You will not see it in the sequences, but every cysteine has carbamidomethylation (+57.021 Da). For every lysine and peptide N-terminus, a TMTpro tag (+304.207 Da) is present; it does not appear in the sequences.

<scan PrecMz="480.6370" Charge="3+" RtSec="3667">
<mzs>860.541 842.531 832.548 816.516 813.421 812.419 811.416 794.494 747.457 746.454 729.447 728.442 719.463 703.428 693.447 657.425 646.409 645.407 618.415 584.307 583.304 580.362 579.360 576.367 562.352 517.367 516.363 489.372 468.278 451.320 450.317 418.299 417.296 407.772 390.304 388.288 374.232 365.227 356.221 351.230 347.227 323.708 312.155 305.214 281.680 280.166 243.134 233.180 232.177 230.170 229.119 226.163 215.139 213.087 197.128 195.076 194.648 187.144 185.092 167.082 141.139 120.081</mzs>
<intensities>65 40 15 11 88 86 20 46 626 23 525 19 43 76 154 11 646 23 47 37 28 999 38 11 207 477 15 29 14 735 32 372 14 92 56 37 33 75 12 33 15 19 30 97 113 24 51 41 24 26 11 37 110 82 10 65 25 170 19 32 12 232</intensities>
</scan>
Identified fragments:
187.144 internal TL-CO
197.128 internal TL-H2O
215.139 internal TL
226.163 y1++
229.119 internal VE
243.134 internal LE
281.680 y2-H2O++
305.214 cleaved tag
347.227 y3++
390.304 a1
418.299 b1
451.320 y1
489.372 a2
517.367 b2
562.352 y2-H2O
580.362 y2
618.415 a3
646.409 b3
693.447 y3
719.463 a4
729.447 b4-H2O
747.457 b4
794.494 y4
832.548 a5
842.531 b5-H2O
860.541 b5
Proposed peptide: LVETLEK
ID confidence: 0.98
Monoisotopic mass: 1438.8892 Da
Error: -0.0 ppm
Explained intensity: 80%
Bonds covered: 6 of 6
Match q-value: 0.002
From protein: Mitogen-activated protein kinase kinase kinase 5 (Map3k5, O35099)
Position in protein: 340-346
Measured neutral mass: 1438.889 Da
Order not fixed by the main ion series: none

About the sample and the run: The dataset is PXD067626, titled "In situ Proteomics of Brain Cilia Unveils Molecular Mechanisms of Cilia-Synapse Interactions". Material from Mus musculus was analysed. Sample details: extract: streptavidin-enriched biotinylated proteins; fraction: fraction 5. Digestion of the proteins employed trypsin. Fragmentation: HCD.